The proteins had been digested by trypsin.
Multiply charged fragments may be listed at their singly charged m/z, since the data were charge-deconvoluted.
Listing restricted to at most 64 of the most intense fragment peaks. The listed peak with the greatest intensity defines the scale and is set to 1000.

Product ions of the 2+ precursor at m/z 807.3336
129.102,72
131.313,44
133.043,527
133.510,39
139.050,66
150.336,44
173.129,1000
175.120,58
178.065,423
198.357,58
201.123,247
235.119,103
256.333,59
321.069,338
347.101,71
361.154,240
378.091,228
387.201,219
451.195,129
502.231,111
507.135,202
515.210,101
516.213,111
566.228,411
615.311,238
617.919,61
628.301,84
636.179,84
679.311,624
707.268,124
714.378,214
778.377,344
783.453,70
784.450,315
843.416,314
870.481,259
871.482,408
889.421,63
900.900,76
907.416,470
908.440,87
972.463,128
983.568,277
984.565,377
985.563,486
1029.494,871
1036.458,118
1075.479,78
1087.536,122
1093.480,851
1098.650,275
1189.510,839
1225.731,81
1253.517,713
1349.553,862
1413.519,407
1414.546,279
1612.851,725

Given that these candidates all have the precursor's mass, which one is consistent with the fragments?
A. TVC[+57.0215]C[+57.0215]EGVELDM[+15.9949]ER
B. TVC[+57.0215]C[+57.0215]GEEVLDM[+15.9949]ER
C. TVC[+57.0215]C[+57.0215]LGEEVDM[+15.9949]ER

Chosen: B (TVC[+57.0215]C[+57.0215]GEEVLDM[+15.9949]ER).

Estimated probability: 0.99
Peak identities: immonium C(cam) (133.043) | a2 (173.129) | y1 (175.120) | b2 (201.123) | internal-C[+57.0215]GE (347.101) | b3 (361.154) | internal-C[+57.0215]C[+57.0215]G (378.091) | y3-64 (387.201) | y3 (451.195) | internal-C[+57.0215]C[+57.0215]GE (507.135) | y4 (566.228) | y5-64 (615.311) | y5 (679.311) | y11^2+ (707.268) | y6-64 (714.378) | y6 (778.377) | y7-64 (843.416) | y7-18 (889.421) | y7 (907.416) | y8-64 (972.463) | y8 (1036.458) | y9-18 (1075.479) | y9 (1093.480) | y10-64 (1189.510) | y10 (1253.517) | y11-64 (1349.553) | y11 (1413.519)